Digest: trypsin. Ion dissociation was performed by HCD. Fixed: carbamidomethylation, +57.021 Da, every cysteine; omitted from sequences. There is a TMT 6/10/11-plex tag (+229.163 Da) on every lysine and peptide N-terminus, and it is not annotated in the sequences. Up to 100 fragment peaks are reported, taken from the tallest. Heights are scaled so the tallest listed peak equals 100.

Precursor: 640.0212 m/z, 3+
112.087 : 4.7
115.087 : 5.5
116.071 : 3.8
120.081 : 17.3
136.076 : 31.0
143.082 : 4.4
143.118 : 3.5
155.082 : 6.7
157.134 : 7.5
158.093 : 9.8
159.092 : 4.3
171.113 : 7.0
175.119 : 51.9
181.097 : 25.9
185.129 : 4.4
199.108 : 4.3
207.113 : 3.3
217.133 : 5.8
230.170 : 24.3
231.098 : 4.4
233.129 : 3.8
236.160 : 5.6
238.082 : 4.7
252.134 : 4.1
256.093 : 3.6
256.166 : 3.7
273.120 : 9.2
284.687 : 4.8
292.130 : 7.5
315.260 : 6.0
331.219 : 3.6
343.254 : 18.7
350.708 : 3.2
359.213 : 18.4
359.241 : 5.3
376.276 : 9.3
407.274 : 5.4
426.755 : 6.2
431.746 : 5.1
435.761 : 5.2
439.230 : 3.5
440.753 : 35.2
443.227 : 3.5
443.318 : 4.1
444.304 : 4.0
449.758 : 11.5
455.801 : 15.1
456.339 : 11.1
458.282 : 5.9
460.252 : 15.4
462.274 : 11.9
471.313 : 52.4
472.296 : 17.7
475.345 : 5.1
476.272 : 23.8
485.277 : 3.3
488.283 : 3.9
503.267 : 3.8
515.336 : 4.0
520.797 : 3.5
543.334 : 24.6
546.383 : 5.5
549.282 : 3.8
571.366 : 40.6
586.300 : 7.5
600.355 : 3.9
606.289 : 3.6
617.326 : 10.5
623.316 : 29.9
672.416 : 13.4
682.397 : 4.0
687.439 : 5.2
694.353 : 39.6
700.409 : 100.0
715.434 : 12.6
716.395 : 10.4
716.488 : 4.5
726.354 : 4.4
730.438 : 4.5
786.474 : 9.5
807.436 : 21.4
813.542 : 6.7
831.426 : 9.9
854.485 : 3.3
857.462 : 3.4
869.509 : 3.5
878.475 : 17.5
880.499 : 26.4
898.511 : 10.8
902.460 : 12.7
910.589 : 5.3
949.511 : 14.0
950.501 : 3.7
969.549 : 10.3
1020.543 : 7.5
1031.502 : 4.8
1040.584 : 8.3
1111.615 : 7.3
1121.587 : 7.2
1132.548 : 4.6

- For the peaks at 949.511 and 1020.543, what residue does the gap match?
  They sit 71.032 apart, and that matches alanine (A) (residue mass 71.037).

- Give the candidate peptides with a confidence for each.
  IIN(+0.98)EPTAAAIAYGLDR
Confidence: 99%

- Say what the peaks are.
  112.087 -> imm(R-NH3); 115.087 -> AA-CO internal; 136.076 -> imm(Y); 143.082 -> AA internal; 143.118 -> GL-CO internal; 157.134 -> AI-CO internal; 158.093 -> y1-NH3; 171.113 -> GL internal; 175.119 -> y1; 181.097 -> PT-H2O internal; 185.129 -> AI internal; 199.108 -> PT internal; 230.170 -> cleaved tag; 256.166 -> AAI internal; 273.120 -> y2-NH3; 292.130 -> AYG internal; 315.260 -> a1; 343.254 -> b1; 443.227 -> y4-NH3; 456.339 -> b2; 460.252 -> y4; 571.366 -> b3; 606.289 -> y5-NH3; 623.316 -> y5; 672.416 -> a4; 682.397 -> b4-H2O; 694.353 -> y6; 700.409 -> b4; 807.436 -> y7; 878.475 -> y8; 880.499 -> b6-H2O; 898.511 -> b6; 949.511 -> y9; 969.549 -> b7; 1020.543 -> y10; 1040.584 -> b8; 1111.615 -> b9; 1121.587 -> y11

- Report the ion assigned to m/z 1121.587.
  Peak m/z 1121.587 -> y11: the last 11 residues (TAAAIAYGLDR), charge 1+.

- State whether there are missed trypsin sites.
  No missed cleavages.

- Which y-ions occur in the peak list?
  y1, y4, y5, y6, y7, y8, y9, y10 and y11.

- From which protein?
  Heat shock 70 kDa protein 1A (HSPA1A, P0DMV8), residues 172 to 187 (other genes whose proteins hold it: 1).